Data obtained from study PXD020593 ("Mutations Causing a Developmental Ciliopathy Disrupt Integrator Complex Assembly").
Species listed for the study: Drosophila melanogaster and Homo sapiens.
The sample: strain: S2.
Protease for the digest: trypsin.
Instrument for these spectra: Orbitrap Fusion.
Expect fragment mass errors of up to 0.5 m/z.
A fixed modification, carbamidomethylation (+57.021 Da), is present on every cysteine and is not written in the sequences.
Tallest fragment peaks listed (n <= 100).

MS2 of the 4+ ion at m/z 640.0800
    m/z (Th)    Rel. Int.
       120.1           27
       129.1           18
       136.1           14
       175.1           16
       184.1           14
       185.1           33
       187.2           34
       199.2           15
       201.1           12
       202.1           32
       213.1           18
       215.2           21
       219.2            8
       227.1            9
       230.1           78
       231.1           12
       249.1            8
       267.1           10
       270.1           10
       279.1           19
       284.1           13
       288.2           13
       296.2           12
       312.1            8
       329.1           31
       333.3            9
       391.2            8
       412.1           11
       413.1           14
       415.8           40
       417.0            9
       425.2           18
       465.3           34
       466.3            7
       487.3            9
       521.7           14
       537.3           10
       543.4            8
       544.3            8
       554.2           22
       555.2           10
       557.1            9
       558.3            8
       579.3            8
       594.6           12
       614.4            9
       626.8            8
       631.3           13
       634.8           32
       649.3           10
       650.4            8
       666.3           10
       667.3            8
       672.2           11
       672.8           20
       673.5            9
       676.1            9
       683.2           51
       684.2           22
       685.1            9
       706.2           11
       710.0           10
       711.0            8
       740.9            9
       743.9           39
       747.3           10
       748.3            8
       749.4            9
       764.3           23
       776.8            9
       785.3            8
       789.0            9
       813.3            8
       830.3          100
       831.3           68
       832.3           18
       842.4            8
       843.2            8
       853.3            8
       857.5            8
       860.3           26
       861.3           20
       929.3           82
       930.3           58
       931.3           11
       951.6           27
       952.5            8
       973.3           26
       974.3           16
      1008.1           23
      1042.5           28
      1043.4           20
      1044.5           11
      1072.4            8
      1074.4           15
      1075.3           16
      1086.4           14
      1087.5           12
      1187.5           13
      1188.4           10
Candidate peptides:
1. NDVTLLGMDKEDALIVFEEHIR, 0.99
PTMs: none; Elemental formula: C112H181N29O37S; Calculated mass: 2556.2894 Da; Precursor error: +0.6 ppm; Explained intensity: 51%; Cleavages seen: 14 of 21; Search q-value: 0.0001; Protein match: LD24714p (Prp40, Q9VQK5); Observed mass: 2556.291 Da
Identified fragments:
* 830.3 = y6
* 929.3 = y7
* 230.1 = b2
* 831.3 = y6 isotope
* 930.3 = y7 isotope
* 683.2 = y5
* 415.8 = y6^2
* 743.9 = y19^3
* 465.3 = y7^2
* 202.1 = a2
* 329.1 = b3
* 1042.5 = y8
* 120.1 = immonium F
* 951.6 = y16^2
* 1008.1 = y17^2
* 684.2 = y5 isotope
* 554.2 = y4
* 1043.4 = y8 isotope
* 425.2 = y3
* 175.1 = y1
* 521.7 = y8^2
* 288.2 = y2
* 412.1 = b4-H2O
* 555.2 = y4 isotope
* 270.1 = y2-H2O
* 749.4 = b14-H2O^2
* 544.3 = b10^2
* 813.3 = y6-NH3
* 857.5 = y14^2
* 312.1 = b3-NH3